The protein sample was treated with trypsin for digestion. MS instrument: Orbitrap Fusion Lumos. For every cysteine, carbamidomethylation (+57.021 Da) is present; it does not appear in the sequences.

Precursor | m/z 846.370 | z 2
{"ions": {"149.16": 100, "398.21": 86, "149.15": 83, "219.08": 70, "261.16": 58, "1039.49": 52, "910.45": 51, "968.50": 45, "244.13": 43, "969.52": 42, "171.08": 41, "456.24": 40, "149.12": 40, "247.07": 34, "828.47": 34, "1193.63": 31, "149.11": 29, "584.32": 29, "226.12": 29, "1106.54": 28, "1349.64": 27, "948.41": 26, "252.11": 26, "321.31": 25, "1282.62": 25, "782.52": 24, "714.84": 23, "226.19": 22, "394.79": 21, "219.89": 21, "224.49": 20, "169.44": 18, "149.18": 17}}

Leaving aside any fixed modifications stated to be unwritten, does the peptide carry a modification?
No, none to report.

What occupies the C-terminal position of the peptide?
Residue: lysine (K).

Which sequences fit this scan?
{"DMYDKEYYSVHNK": 0.99}

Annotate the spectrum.
| m/z | ion |
|---|---|
| 261.16 | y2 |
| 398.21 | y3 |
| 584.32 | y5 |
| 910.45 | y7 |
| 1039.49 | y8 |
| 1282.62 | y10 |
| 247.07 | b2 |
| 244.13 | y2-NH3 |
| 219.08 | a2 |

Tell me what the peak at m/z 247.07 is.
The signal at m/z 247.07 corresponds to b2, namely the first 2 residues (DM), charge 1+.

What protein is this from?
Hepatocyte growth factor receptor (MET, P08581), residues 1228 to 1240.

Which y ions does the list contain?
y2, y3, y5, y7, y8 and y10.

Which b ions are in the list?
b2.